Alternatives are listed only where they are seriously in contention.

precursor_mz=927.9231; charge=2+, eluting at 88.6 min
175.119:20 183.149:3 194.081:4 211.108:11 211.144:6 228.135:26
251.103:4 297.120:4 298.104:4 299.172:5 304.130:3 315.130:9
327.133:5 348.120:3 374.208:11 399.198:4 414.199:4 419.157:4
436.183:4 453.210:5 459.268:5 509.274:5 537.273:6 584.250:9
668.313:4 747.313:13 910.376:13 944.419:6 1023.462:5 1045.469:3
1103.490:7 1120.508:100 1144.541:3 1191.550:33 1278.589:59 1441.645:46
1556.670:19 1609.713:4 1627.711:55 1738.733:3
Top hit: VQADYSAPLYYMYDR 99%
Explained intensity: 91%; Bond coverage: 12 of 14; Protein: GH18 domain-containing protein (g.25227, A0A1B6G5U0); Precursor neutral mass: 1853.832 Da
Matched peaks: 175.12 [y1], 453.21 [y3], 584.25 [y4], 747.31 [y5], 910.38 [y6], 1023.46 [y7], 1120.51 [y8], 1191.55 [y9], 1278.59 [y10], 1441.65 [y11], 1556.67 [y12], 1627.71 [y13], 228.14 [b2], 299.17 [b3], 414.20 [b4], 436.18 [y3-NH3], 1103.49 [y8-NH3], 1609.71 [y13-H2O], 1738.73 [y14-NH3], 211.11 [b2-NH3], 183.15 [int(PL-CO)], 211.14 [int(PL)], 251.10 [int(YS)], 315.13 [int(QAD)], 327.13 [int(YY)], 374.21 [int(PLY)], 537.27 [int(PLYY)], 668.31 [int(PLYYM)]

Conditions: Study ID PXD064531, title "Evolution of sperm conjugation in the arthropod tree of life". Sample conditions: organism: Cuerna striata; material: spermatostyles (pooled from several males); extract: SDS-PAGE gel slice, in-gel tryptic digest; fraction: gel slice 4. The peptides result from digestion with trypsin. Measured on Orbitrap Fusion Lumos.